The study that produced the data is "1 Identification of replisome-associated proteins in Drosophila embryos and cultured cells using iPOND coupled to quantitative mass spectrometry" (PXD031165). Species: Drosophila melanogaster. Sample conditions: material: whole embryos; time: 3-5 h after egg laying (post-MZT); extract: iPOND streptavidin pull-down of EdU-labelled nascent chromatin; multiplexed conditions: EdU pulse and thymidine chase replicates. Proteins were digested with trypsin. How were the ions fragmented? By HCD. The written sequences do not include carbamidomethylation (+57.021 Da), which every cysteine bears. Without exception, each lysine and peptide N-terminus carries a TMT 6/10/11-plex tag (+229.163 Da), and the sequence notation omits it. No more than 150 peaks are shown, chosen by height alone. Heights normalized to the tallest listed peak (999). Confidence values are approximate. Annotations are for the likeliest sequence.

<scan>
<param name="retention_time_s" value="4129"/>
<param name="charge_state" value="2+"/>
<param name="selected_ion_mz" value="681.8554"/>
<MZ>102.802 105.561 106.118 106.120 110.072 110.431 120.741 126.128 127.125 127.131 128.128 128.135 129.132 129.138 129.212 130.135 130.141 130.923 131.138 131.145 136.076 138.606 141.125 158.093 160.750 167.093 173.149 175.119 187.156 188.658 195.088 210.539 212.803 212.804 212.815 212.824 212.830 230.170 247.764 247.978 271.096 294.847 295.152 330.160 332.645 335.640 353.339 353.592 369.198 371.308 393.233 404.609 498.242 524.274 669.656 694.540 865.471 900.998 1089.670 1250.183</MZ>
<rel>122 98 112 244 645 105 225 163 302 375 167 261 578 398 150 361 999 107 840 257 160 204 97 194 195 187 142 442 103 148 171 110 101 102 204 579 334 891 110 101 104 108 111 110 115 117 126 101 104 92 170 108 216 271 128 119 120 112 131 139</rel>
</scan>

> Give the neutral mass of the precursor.
1361.696 Da, the result of (m/z minus 1.00728) times 2.

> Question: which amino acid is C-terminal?
Arginine, written R.

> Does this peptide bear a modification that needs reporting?
The answer is no.

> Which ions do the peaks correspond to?
110.072 -> H immonium | 126.128 -> tag reporter | 127.125 -> tag reporter | 127.131 -> tag reporter | 128.128 -> tag reporter | 128.135 -> tag reporter | 129.132 -> tag reporter | 129.138 -> tag reporter | 130.135 -> tag reporter | 130.141 -> tag reporter | 131.138 -> tag reporter | 131.145 -> tag reporter | 136.076 -> Y immonium | 158.093 -> y1-NH3+ | 175.119 -> y1+ | 230.170 -> intact tag | 295.152 -> y2-NH3+ | 369.198 -> y3+ | 393.233 -> b1+ | 498.242 -> y4+ | 524.274 -> b2+ | 865.471 -> b5+

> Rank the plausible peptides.
YMIIDEGHR
Match confidence: 98%

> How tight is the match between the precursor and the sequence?
The calculated value is m/z 681.8555, and the resulting error is -0.2 ppm.